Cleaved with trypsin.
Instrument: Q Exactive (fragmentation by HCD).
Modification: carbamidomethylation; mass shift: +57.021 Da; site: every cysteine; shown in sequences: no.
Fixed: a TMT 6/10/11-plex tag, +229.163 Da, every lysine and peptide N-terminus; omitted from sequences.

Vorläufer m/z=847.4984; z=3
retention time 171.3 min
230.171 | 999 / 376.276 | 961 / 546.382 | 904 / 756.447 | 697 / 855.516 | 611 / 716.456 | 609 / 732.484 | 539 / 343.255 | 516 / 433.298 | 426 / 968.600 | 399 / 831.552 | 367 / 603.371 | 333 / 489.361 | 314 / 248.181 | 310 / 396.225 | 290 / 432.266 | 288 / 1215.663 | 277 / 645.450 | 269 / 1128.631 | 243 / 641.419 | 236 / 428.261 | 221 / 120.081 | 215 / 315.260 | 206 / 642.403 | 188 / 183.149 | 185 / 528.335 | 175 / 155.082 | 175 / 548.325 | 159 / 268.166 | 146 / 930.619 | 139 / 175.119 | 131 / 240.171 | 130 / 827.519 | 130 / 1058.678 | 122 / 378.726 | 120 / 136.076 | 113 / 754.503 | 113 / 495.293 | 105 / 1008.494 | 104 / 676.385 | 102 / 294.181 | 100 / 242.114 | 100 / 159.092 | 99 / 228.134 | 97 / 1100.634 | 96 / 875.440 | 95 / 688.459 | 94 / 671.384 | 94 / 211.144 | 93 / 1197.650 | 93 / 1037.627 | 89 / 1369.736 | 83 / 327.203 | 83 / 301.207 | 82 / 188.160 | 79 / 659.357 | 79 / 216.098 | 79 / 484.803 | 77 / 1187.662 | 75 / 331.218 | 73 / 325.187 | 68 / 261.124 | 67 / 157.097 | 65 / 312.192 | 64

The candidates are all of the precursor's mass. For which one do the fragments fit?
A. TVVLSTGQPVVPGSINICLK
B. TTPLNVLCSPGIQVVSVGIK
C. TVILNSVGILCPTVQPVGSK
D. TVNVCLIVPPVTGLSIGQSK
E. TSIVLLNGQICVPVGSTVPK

Pick B, TTPLNVLCSPGIQVVSVGIK. Matched b and y ions stand at 3 for A, 17 for B, 3 for C, 3 for D and 2 for E.

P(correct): 0.99
Ions assigned: 155.082: internal-PG, 157.097: internal-VG, 183.149: internal-PL-CO, 211.144: internal-PL, 228.134: internal-LN, 230.171: cleaved tag, 242.114: internal-SPG, 268.166: internal-PGI, 294.181: internal-TPL-H2O, 312.192: internal-TPL, 325.187: internal-PLN, 327.203: internal-LNV, 331.218: b1, 376.276: y1, 396.225: internal-PGIQ, 432.266: b2, 489.361: y2, 495.293: internal-PGIQV, 546.382: y3, 642.403: b4, 645.450: y4, 732.484: y5, 756.447: b5, 827.519: a6, 831.552: y6, 855.516: b6, 930.619: y7, 968.600: b7, 1058.678: y8, 1100.634: a8, 1128.631: b8, 1187.662: a9, 1197.650: b9-H2O, 1215.663: b9, 1369.736: b11